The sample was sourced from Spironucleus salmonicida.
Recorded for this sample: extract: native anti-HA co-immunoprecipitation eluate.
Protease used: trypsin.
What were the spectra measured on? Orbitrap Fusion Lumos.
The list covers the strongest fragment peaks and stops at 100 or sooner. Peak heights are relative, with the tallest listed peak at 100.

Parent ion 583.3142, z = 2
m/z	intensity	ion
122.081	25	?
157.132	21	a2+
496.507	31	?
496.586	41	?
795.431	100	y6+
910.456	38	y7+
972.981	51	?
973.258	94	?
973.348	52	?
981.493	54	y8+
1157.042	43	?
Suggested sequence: ALADYLDTKR
How sure: high
Modifications: none
Molecular formula: C51H84N14O17
Monoisotopic mass: 1164.6139 Da
Bond coverage: 3 of 9
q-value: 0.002
Source protein: Dynein heavy chain (SS50377_12114, V6LU11)
Measured neutral mass: 1164.614 Da